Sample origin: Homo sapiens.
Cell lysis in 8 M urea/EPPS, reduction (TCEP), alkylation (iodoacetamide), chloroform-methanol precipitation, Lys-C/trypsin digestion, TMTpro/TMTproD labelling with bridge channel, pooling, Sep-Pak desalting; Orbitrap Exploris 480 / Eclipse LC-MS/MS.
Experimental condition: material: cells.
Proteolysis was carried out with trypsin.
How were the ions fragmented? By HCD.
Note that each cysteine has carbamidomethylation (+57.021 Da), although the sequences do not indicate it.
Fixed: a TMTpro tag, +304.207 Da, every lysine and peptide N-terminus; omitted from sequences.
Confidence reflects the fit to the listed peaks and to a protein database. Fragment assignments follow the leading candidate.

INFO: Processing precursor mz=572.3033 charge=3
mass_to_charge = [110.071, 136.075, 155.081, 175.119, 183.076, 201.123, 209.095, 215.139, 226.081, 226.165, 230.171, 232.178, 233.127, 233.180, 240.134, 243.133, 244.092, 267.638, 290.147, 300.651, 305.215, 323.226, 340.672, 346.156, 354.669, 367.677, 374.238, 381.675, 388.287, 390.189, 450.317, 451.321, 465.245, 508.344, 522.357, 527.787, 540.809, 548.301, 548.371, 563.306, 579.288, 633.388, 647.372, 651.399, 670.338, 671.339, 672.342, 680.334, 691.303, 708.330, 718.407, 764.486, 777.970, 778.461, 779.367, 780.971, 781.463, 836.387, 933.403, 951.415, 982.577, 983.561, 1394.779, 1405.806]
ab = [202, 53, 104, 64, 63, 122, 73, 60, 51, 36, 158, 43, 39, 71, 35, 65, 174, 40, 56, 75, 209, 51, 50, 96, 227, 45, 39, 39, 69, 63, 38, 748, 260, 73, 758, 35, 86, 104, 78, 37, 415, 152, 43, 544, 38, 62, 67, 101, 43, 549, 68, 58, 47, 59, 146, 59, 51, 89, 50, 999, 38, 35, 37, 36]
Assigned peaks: {"451.321": "y1", "226.165": "y1^2+", "522.357": "y2", "651.399": "y3", "764.486": "y4", "465.245": "b1", "579.288": "b2", "708.330": "b3", "779.367": "b4", "836.387": "b5", "951.415": "b6", "633.388": "y3-H2O", "691.303": "b3-NH3", "933.403": "b6-H2O", "680.334": "a3", "215.139": "internal IE-CO", "226.081": "internal NE-H2O", "243.133": "internal IE", "244.092": "internal NE", "305.215": "whole tag"}
Suggested sequence: CNEAGDIEAK 99%
Mods: only the fixed ones
Calculated monoisotopic mass: 1713.8853 Da
Error: +1.6 ppm
Matched intensity: 65%
Protein match: Protein FRG1 (FRG1, Q14331)
Protein's organism: Homo sapiens
Precursor neutral mass: 1713.888 Da